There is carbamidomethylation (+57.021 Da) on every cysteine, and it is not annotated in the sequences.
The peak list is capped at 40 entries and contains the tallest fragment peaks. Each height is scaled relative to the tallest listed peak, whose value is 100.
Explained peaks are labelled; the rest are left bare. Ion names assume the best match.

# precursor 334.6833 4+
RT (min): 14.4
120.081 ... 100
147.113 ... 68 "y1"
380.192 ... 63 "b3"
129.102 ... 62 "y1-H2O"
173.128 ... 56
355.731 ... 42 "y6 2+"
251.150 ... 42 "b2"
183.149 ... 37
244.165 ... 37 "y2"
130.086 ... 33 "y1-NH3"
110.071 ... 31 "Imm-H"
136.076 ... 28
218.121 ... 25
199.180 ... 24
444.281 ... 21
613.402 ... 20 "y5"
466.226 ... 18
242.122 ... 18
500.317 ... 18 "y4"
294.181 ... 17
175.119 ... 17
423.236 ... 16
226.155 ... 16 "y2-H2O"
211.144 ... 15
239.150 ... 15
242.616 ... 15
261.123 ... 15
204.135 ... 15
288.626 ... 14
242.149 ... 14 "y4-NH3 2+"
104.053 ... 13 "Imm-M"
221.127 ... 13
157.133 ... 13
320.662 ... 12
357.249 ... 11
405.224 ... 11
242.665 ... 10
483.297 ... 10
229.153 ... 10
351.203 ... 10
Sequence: LHEMDPLQKPK
Confidence in the match: secure, 99%
Lower-ranked matches: none
Modified residues: none; Molecular formula: C59H98N16O17S; Intensity explained: 45%; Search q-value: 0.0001; Order not shown by the fragments: L1-H2, M4-D5, Q8-K9

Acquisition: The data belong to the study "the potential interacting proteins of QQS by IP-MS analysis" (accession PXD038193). In terms of species, the sample is from Arabidopsis thaliana. Experimental condition: material: anthers; time: flower stage 12-15; genotype: wild type; extract: anti-FLAG immunoprecipitation. The protein sample was treated with trypsin for digestion. Data were collected with HCD fragmentation on LTQ.